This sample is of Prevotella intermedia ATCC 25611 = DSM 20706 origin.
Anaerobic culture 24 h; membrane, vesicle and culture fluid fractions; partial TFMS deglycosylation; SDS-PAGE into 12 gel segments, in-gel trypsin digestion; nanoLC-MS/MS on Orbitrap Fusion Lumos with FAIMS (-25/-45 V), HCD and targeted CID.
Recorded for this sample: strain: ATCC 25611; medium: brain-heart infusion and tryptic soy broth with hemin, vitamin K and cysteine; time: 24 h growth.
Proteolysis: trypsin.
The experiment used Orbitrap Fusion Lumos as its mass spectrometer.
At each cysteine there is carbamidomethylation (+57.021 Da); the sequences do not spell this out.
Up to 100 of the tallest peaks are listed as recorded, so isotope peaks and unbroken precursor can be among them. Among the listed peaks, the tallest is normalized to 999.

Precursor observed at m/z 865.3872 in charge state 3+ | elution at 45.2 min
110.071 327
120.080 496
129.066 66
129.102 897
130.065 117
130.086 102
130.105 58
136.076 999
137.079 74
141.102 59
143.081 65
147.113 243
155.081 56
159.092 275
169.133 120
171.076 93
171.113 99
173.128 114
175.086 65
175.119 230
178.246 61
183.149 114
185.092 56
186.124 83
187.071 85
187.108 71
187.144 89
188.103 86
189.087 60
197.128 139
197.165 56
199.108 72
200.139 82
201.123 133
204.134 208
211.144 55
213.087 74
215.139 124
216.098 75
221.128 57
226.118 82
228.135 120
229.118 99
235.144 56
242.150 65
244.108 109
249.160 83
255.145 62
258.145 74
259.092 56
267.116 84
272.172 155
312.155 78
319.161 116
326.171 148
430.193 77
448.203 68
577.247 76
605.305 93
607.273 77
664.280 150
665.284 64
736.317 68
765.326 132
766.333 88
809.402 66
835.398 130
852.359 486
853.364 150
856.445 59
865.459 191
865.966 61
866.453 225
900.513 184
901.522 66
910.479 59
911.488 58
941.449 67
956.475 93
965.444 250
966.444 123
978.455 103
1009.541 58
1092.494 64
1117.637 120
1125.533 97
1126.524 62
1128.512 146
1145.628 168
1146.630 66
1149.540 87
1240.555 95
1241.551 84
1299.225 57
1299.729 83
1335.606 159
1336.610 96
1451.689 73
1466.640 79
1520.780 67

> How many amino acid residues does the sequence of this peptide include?
It contains 22 residues.

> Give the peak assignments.
129.102,y1-H2O+
130.086,y1-NH3+
130.105,y1-H2O+ isotope
136.076,imm(Y)
137.079,imm(Y) isotope
147.113,y1+
159.092,imm(W)
186.124,y2-H2O+
187.108,y2-NH3+
204.134,y2+
228.135,internal GLG
244.108,b2+
319.161,y3+
430.193,y4-H2O+
448.203,y4+
577.247,y5+
664.280,y6+
665.284,y6+ isotope
765.326,y7+
766.333,y7+ isotope
852.359,y8+
853.364,y8+ isotope
965.444,y9+
966.444,y9+ isotope
1128.512,y10+
1149.540,b9+
1335.606,b11+
1336.610,b11+ isotope
1466.640,b12+

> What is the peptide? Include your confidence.
WGLGWKEEYGEMYLSTSEEDGK [very strong]

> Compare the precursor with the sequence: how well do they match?
Calc. m/z 865.3846, error +3.0 ppm.

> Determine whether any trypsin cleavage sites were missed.
1, C-terminal to K6.

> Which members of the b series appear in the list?
b2, b9, b11 and b12.